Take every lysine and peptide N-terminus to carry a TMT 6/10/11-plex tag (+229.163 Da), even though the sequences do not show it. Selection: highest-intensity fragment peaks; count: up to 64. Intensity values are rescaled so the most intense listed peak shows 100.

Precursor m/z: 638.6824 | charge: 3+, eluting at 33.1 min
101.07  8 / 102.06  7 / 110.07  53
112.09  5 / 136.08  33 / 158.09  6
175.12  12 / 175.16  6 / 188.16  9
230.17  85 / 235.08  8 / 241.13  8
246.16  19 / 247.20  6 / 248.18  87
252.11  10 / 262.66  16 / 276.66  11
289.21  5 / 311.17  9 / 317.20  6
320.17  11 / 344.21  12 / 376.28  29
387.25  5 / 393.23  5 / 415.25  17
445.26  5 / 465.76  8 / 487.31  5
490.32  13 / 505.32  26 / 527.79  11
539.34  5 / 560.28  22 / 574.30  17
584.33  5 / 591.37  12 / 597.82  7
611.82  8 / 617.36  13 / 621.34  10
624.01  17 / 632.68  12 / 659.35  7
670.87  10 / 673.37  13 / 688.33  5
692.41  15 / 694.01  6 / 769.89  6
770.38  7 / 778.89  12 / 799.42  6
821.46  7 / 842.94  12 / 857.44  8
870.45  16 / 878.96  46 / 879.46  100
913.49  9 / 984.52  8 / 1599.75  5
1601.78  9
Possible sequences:
1) SQEVTRYETTNK	near certain, 99%
Modifications: only the fixed ones
Chemical formula: C76[13C]8H138N20[15N]2O28
Share of listed intensity explained: 35%
Cleavages seen: 10 of 11
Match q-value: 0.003
Protein match: isoleucine--tRNA ligase (Q5KTV9)
Position in protein: 713-724
Neutral mass: 1913.025 Da
Termini: one end was not made by the enzyme
Stretches of unproven order: T5-R6
Ion assignments: 376.28: y1; 490.32: y2; 591.37: y3; 692.41: y4; 821.46: y5; 984.52: y6; 621.34: y8(2+); 670.87: y9(2+); 799.42: y11(2+); 317.20: b1; 445.26: b2; 574.30: b3; 673.37: b4; 465.76: b6(2+); 611.82: b8(2+); 769.89: b11(2+); 913.49: b6-17; 289.21: a1; 632.68: parent-18(3+); 101.07: immonium Q; 102.06: immonium E; 112.09: immonium R-17; 136.08: immonium Y; 230.17: intact tag; 770.38: b11(2+) iso1

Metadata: organism=Plasmodium falciparum. Sample details: material: schizont-infected erythrocytes; genotype: PfAIP-2xFKBP-GFP with mCherry-FRB-BirA* ligase; extract: streptavidin enrichment of biotinylated proteins; method: TMT labelling, nanoLC-MS/MS Q Exactive Plus, positive DDA; mixed samples: rapalog-treated and untreated. The peptides come from proteins digested with trypsin.